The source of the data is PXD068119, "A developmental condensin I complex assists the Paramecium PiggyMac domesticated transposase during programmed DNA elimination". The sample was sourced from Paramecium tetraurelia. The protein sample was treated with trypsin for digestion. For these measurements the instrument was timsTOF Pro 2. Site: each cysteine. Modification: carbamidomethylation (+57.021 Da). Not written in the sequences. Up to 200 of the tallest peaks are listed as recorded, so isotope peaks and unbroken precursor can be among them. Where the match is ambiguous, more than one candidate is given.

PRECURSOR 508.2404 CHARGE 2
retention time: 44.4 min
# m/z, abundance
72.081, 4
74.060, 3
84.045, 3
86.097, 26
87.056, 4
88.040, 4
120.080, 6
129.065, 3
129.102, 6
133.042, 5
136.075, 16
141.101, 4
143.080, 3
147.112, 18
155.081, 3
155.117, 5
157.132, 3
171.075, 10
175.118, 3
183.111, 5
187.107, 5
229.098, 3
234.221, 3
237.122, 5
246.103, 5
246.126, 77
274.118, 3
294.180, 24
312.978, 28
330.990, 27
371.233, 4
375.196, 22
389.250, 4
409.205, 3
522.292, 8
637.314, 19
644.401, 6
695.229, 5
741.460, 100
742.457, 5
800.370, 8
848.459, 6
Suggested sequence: NTYDLDFK - 99%
Molecular formula: C46H66N10O16; Monoisotopic mass: 1014.4658 Da; Precursor mass error: +0.4 ppm; Intensity explained: 28%; Bond coverage: 6 of 7; Measured neutral mass: 1014.466 Da
Labelled peaks: {"147.112": "y1", "294.180": "y2", "409.205": "y3", "522.292": "y4", "637.314": "y5", "800.370": "y6", "129.102": "y1-H2O", "87.056": "a1", "74.060": "Imm-T", "86.097": "Imm-L/I", "88.040": "Imm-D", "120.080": "Imm-F", "136.075": "Imm-Y"}